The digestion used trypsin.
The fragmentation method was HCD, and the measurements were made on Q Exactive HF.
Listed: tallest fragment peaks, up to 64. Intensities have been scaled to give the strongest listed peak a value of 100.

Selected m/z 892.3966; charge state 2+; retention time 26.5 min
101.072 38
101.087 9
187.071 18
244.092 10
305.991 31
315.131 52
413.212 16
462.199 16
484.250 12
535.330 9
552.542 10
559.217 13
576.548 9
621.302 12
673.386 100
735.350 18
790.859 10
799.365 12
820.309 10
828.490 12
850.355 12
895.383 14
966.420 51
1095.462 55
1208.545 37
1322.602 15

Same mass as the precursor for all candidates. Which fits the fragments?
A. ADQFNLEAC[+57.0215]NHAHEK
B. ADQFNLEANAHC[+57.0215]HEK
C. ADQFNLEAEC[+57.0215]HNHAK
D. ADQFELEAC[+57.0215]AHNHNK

Final answer: A, ADQFNLEAC[+57.0215]NHAHEK.

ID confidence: very strong, 99%
Peak assignments:
- imm(Q), 101.07
- b2, 187.07
- internal DQ, 244.09
- b3, 315.13
- y3, 413.21
- b4, 462.20
- y4, 484.25
- b5-NH3, 559.22
- y5, 621.30
- y6, 735.35
- y13-NH3 2+, 790.86
- y13 2+, 799.37
- y7, 895.38
- y8, 966.42
- y9, 1095.46
- y10, 1208.55
- y11, 1322.60